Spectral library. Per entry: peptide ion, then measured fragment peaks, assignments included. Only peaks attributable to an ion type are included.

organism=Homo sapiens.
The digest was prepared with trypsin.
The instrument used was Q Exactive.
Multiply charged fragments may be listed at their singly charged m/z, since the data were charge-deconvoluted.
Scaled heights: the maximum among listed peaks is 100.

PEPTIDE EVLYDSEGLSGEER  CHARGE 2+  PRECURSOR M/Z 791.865
102.0554/9 "a1"
136.0760/81 "imm. Y"
171.1131/7 "internal GL"
175.1196/39 "y1"
201.1238/100 "a2"
211.1082/23 "b2-H2O"
217.0827/6 "internal SE"
229.1188/87 "b2"
240.1351/9 "internal GLS-H2O"
249.1605/27 "internal LY-CO"
258.1460/12 "internal GLS"
277.1559/8 "internal LY"
279.0978/8 "internal YD"
304.1621/26 "y2"
324.1910/17 "b3-H2O"
342.2037/16 "b3"
392.1815/21 "internal LYD"
490.2271/19 "y4"
577.2589/41 "y5"
690.3437/10 "y6"
747.3646/68 "y7"
876.4058/18 "y8"
963.4396/52 "y9"
1078.4629/62 "y10"
1241.5269/36 "y11"
1354.6083/10 "y12"
How sure: near certain